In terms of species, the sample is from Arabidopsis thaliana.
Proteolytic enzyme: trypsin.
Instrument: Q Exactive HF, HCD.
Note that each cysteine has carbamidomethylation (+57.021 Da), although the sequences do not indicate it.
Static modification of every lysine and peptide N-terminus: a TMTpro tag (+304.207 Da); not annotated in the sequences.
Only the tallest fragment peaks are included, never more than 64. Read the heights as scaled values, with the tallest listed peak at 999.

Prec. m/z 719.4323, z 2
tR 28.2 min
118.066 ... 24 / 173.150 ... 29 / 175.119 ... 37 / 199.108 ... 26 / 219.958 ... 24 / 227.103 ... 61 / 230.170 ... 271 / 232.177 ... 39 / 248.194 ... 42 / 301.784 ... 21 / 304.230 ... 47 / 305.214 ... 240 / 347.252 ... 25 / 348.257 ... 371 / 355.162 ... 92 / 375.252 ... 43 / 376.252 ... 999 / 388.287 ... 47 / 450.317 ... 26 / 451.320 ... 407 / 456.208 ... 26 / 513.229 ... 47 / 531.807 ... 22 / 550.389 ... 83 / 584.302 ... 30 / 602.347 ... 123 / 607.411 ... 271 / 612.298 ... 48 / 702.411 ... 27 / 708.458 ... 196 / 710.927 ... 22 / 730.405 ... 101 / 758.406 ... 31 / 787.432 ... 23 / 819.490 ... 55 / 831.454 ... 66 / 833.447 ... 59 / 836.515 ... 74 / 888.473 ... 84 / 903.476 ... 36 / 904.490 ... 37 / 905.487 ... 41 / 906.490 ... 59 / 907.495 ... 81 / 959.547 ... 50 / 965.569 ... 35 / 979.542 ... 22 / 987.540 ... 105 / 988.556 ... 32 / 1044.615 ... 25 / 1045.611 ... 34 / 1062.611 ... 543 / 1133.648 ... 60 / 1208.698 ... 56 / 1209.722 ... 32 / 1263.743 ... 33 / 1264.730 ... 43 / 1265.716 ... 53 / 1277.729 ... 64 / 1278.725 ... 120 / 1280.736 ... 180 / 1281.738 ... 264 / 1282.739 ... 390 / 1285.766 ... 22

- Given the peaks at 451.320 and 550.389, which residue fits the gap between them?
  Between the peaks lies a gap of 99.069, matching valine (V), for which the residue mass is 99.068.

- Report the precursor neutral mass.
  (m/z − 1.00728) × 2 = 1436.850 Da.

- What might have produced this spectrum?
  {"APEQTGVK": 0.99}

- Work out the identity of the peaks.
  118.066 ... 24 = unassigned / 173.150 ... 29 = unassigned / 175.119 ... 37 = unassigned / 199.108 ... 26 = int(PE-CO) / 219.958 ... 24 = unassigned / 227.103 ... 61 = int(PE) / 230.170 ... 271 = unassigned / 232.177 ... 39 = unassigned / 248.194 ... 42 = unassigned / 301.784 ... 21 = unassigned / 304.230 ... 47 = unassigned / 305.214 ... 240 = whole tag / 347.252 ... 25 = unassigned / 348.257 ... 371 = a1+ / 355.162 ... 92 = int(PEQ) / 375.252 ... 43 = unassigned / 376.252 ... 999 = b1+ / 388.287 ... 47 = unassigned / 450.317 ... 26 = unassigned / 451.320 ... 407 = y1+ / 456.208 ... 26 = int(PEQT) / 513.229 ... 47 = int(PEQTG) / 531.807 ... 22 = y7++ / 550.389 ... 83 = y2+ / 584.302 ... 30 = unassigned / 602.347 ... 123 = b3+ / 607.411 ... 271 = y3+ / 612.298 ... 48 = int(PEQTGV) / 702.411 ... 27 = a4+ / 708.458 ... 196 = y4+ / 710.927 ... 22 = unassigned / 730.405 ... 101 = b4+ / 758.406 ... 31 = unassigned / 787.432 ... 23 = unassigned / 819.490 ... 55 = y5-NH3+ / 831.454 ... 66 = b5+ / 833.447 ... 59 = unassigned / 836.515 ... 74 = y5+ / 888.473 ... 84 = b6+ / 903.476 ... 36 = unassigned / 904.490 ... 37 = unassigned / 905.487 ... 41 = unassigned / 906.490 ... 59 = unassigned / 907.495 ... 81 = unassigned / 959.547 ... 50 = a7+ / 965.569 ... 35 = unassigned / 979.542 ... 22 = unassigned / 987.540 ... 105 = b7+ / 988.556 ... 32 = unassigned / 1044.615 ... 25 = unassigned / 1045.611 ... 34 = unassigned / 1062.611 ... 543 = y7+ / 1133.648 ... 60 = unassigned / 1208.698 ... 56 = unassigned / 1209.722 ... 32 = unassigned / 1263.743 ... 33 = unassigned / 1264.730 ... 43 = unassigned / 1265.716 ... 53 = unassigned / 1277.729 ... 64 = unassigned / 1278.725 ... 120 = unassigned / 1280.736 ... 180 = unassigned / 1281.738 ... 264 = unassigned / 1282.739 ... 390 = unassigned / 1285.766 ... 22 = unassigned

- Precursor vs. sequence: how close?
  Calc. m/z 719.4315, error +1.1 ppm.

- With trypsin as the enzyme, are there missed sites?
  Missed cleavages: none.

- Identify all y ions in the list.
  y1, y2, y3, y4, y5 and y7.

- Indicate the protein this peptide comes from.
  Uncharacterized oxidoreductase At1g06690, chloroplastic (At1g06690, Q94A68), residues 242 to 249; it is shared, with other genes numbering 2.